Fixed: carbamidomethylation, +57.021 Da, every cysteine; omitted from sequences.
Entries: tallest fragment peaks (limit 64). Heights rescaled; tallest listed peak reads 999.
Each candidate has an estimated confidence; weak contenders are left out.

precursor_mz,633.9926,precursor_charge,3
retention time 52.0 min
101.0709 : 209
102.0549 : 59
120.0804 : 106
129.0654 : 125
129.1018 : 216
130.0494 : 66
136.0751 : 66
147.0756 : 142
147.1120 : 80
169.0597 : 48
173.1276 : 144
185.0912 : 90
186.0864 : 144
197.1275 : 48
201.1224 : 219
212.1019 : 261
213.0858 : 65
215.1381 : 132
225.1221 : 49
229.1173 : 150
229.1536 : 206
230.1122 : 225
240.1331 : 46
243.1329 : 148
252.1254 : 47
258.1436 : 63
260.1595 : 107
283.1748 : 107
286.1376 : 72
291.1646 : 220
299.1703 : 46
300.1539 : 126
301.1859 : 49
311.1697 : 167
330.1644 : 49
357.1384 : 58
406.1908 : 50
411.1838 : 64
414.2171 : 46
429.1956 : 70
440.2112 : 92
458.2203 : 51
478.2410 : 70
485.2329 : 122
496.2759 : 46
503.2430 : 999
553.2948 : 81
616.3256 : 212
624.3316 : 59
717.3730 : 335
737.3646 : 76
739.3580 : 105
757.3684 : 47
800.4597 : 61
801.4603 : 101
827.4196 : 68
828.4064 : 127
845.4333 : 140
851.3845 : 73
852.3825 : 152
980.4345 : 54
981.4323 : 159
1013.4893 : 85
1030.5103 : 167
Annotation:
503.2430 → y5
717.3730 → y7
212.1019 → b3-H2O
230.1122 → b3
291.1646 → y3
201.1224 → int TV
129.1018 → y1-H2O
616.3256 → y6
101.0709 → a2
1030.5103 → y10
311.1697 → b4-H2O
229.1173 → int VE
243.1329 → int EL
186.0864 → int GQ
173.1276 → int TV-CO
845.4333 → y8
215.1381 → int TL
828.4064 → y8-NH3
300.1539 → y6-NH3^2
129.0654 → b2
485.2329 → y5-H2O
739.3580 → b8-H2O
440.2112 → b5-H2O
185.0912 → int PD-CO
1013.4893 → y10-NH3
553.2948 → b6-H2O
147.1120 → y1
286.1376 → int DIG
429.1956 → int ELAD
478.2410 → y9-H2O^2
827.4196 → y8-H2O
213.0858 → int PD
102.0549 → imm. E
624.3316 → b7-H2O
357.1384 → int PDGS
458.2203 → b5
406.1908 → y4
225.1221 → int EL-H2O
330.1644 → int TVE
197.1275 → int TL-H2O
252.1254 → y5^2
757.3684 → b8
414.2171 → y8-H2O^2
299.1703 → int IGQ
Leading candidate: GATVELADIGQQTLPDGSK
Confidence in the match: near certain, 99%
PTMs: none | Formula: C80H134N22O31 | Matched intensity: 77% | From protein: Cytosolic non-specific dipeptidase-like isoform X1 (LOC116307316, A0A6P8J1E9) | Position in protein: 58-76 | Measured neutral mass: 1898.956 Da | Peptide ends: one end was not made by the enzyme | Residues the ladder does not order: G1-A2, V4-E5, L6-D8, G10-Q11, G17-S18

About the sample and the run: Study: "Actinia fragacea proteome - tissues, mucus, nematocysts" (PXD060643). Material from Actinia fragacea was analysed. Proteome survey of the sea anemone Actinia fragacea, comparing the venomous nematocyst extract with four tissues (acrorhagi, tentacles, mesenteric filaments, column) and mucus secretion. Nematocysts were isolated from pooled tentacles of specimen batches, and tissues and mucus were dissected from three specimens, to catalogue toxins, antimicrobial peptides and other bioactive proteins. The sample: extract: SDT buffer protein extract, trypsin digest. Cleavage enzyme: trypsin. Data were collected with HCD fragmentation on Q Exactive HF.